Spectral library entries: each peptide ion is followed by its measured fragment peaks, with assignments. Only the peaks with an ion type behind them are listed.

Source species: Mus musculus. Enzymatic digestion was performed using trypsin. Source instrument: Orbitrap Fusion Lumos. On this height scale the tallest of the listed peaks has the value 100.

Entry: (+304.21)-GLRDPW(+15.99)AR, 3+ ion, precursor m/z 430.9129
112.0868  8 imm R-NH3
157.1081  2 y1-H2O
158.0921  12 y1-NH3
175.1186  49 y1
246.1555  8 y2
272.1383  11 internal PW(+15.99)-CO
300.1337  15 internal PW(+15.99)
305.2137  7 cleaved tag
362.2351  19 b1
371.1704  4 internal PW(+15.99)A
447.3246  4 a2
448.2288  6 y3
475.3178  7 b2
527.2706  10 y4-H2O
545.2814  100 y4
614.3923  3 b3-NH3
631.4193  5 b3
660.3077  3 y5
729.4176  7 b4-NH3
746.4458  20 b4
799.3819  3 y6-NH3
843.4997  5 b5
912.4636  2 y7-NH3
1017.5775  5 a6
1045.5697  3 b6
ID confidence: 0.90

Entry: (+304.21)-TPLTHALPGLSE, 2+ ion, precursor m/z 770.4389
110.0712  31 imm H
148.0602  2 y1
155.0813  21 internal PG
201.1231  3 internal LS
209.1031  4 internal HA
235.0922  10 y2
258.1447  2 internal GLS
268.1654  27 internal LPG
305.2141  3 cleaved tag
310.1508  3 internal THA
322.1873  2 internal HAL
348.1761  3 y3
355.1975  10 internal PGLS
378.2672  2 a1
387.1874  2 y4-H2O
405.1974  2 y4
406.2620  29 b1
484.2398  6 y5-H2O
502.2506  55 y5
520.2861  5 internal PLTHA
588.4038  4 a3
615.3312  7 y6
616.3982  17 b3
633.3713  5 internal PLTHAL
689.4514  3 a4
699.4349  18 b4-H2O
717.4457  55 b4
826.5100  18 a5
836.4940  25 b5-H2O
854.5043  82 b5
897.5461  14 a6
907.5301  5 b6-H2O
925.5416  100 b6
1010.6307  9 a7
1020.6140  2 b7-H2O
1038.6251  35 b7
1192.7002  5 b9
ID confidence: 0.99

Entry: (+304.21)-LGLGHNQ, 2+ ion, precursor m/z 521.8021
110.0710  66 imm H
147.0759  5 y1
167.0922  8 internal GH-CO
195.0872  5 internal GH
244.0923  15 y2-NH3
252.1085  7 internal HN
261.1187  16 y2
305.2137  8 cleaved tag
309.1298  3 internal GHN
381.1514  4 y3-NH3
390.3028  5 a1
398.1775  7 y3
418.2980  14 b1
438.1723  2 y4-NH3
455.1987  5 y4
475.3192  23 b2
512.7953  4 precursor-H2O(2+)
560.4086  10 a3
588.4032  24 b3
608.2778  2 y6-NH3
617.4308  2 a4
625.3038  5 y6
645.4244  100 b4
754.4885  41 a5
782.4833  34 b5
868.5305  5 a6
878.5140  3 b6-H2O
896.5258  24 b6
ID confidence: 0.99

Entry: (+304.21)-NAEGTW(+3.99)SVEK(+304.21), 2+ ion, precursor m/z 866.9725
305.2138  49 cleaved tag
419.2568  44 b1
451.3192  100 y1
462.2981  11 a2
490.2950  24 b2
580.3611  34 y2
619.3371  41 b3
648.3636  61 a4
676.3571  12 b4
679.4307  13 y3
749.4070  7 a5
766.4609  21 y4
777.4047  21 b5
857.9673  14 precursor-H2O(2+)
858.4661  29 precursor-NH3(2+)
939.4844  17 a6
956.5342  17 y5
967.4760  18 b6
1054.5076  17 b7
1114.6019  35 y7
1135.5699  8 b8-H2O
1153.5806  16 b8
1243.6436  12 y8
1282.6329  30 b9
1314.6859  8 y9
ID confidence: 0.90